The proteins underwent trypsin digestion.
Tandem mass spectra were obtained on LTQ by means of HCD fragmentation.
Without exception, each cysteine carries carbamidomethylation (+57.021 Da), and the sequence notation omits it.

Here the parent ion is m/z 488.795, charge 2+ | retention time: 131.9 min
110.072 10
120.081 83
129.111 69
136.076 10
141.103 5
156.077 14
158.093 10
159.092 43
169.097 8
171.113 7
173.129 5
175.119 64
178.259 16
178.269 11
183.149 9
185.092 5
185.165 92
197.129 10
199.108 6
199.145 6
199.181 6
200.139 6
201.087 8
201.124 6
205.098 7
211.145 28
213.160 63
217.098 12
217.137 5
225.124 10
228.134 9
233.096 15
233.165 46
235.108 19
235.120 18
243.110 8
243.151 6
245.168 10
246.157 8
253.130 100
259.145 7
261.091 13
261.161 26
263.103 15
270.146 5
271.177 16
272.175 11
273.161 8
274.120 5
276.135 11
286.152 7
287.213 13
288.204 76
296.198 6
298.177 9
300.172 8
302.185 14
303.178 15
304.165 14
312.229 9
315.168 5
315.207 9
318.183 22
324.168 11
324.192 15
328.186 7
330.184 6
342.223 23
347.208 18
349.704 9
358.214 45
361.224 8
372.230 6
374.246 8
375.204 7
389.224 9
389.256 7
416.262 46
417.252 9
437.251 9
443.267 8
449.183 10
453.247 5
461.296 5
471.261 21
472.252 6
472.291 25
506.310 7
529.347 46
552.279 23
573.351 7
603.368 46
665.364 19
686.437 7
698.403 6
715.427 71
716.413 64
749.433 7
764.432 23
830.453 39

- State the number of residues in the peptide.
  The peptide has 9 residues.

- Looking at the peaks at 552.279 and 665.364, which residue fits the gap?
  Difference 113.085, in line with leucine or isoleucine (L/I) (residue mass 113.084).

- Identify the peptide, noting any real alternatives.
  LVVIDLAPH
Estimated probability: 99%

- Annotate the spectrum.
  156.077 = y1, 253.130 = y2, 324.168 = y3, 437.251 = y4, 552.279 = y5, 665.364 = y6, 764.432 = y7, 213.160 = b2, 312.229 = b3, 235.120 = y2-H2O, 185.165 = a2, 110.072 = Imm-H

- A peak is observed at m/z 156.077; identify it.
  The m/z 156.077 peak is y1, meaning the last residue (H), charge 1+.

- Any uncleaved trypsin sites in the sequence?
  No, none.